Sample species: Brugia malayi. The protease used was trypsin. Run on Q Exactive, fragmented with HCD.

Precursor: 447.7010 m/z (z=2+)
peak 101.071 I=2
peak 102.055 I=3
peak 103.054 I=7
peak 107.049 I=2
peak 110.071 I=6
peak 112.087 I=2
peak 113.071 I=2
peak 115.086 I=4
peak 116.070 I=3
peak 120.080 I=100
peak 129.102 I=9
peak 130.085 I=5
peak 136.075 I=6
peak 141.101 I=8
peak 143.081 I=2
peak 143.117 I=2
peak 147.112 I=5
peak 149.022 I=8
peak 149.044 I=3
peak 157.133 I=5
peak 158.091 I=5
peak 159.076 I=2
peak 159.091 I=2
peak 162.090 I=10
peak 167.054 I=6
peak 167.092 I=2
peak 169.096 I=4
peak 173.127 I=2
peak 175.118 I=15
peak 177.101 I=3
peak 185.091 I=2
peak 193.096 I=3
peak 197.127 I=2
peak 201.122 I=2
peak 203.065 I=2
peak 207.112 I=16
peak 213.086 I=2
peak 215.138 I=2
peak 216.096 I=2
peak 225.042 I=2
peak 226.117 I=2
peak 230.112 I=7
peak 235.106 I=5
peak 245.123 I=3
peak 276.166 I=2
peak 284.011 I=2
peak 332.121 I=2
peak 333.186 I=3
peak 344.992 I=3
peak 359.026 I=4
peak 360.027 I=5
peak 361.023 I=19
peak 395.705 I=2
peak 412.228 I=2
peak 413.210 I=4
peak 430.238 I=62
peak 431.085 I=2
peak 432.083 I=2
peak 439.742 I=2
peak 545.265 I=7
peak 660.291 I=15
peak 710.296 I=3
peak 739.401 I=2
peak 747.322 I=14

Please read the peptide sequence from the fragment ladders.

Precursor (2+) at m/z 447.7010: neutral mass 893.387 Da.

From a start of water plus a proton (19.018), the y ions read from the C-terminal end:
y1 175.118: +156.100 = R
y3 333.186: +158.068 = a gap consistent with A + S, or G + T
y4 430.238: +97.052 = P
y5 545.265: +115.027 = D
y6 660.291: +115.026 = D
y7 747.322: +87.031 = S
Going from the last y ion to the whole peptide (MH+): 147.07 = F

From these steps alone: FSDDP[158.068 Da]R.

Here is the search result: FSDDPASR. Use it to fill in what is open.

158.068 Da is AS, whose residues add up to 158.069.
The whole peptide comes to 893.388 Da, against 893.387 measured.

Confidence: 99%
Annotated peaks: 112.087 [R-NH3 immonium], 120.080 [F immonium], 141.101 [int(PA-CO)], 158.091 [y1-NH3], 159.076 [int(AS)], 169.096 [int(PA)], 175.118 [y1], 185.091 [int(DP-CO)], 203.065 [int(SD)], 207.112 [a2], 213.086 [int(DP)], 235.106 [b2], 245.123 [y2-NH3], 332.121 [b3-H2O], 333.186 [y3], 412.228 [y4-H2O], 413.210 [y4-NH3], 430.238 [y4], 545.265 [y5], 660.291 [y6], 747.322 [y7]